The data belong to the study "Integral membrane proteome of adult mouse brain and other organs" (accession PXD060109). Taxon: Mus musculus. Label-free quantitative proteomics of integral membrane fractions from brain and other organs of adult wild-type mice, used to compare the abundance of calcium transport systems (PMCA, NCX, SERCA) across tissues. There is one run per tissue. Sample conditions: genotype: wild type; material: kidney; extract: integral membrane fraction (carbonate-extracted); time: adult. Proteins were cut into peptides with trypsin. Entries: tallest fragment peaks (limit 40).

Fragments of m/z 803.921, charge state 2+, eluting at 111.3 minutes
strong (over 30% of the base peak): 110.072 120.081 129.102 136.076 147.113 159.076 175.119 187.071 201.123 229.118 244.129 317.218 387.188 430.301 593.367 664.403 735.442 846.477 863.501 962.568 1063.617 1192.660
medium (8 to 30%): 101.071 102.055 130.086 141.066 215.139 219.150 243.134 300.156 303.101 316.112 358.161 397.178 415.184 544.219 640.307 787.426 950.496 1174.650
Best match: GEDLETVQAAYLGLK 99%
Modified residues: none | Explained intensity: 77% | Cleavages seen: 11 of 14 | Organism: Mus musculus | Order taken from the database: G1-E2, D3-L4, G13-L14
Matched peaks:
internal TV: 201.123
y10: 1063.617
y8: 863.501
Imm-Y: 136.076
b2: 187.071
y7: 735.442
internal DL: 229.118
y1-18: 129.102
y3: 317.218
y9: 962.568
y4: 430.301
y1: 147.113
y11: 1192.660
y5: 593.367
y6: 664.403
y8-17: 846.477
a2: 159.076
a4: 387.188
y1-17: 130.086
internal LE: 243.134
b4: 415.184
internal EDL: 358.161
Imm-E: 102.055
Imm-Q: 101.071
internal LE-28: 215.139
y11-18: 1174.650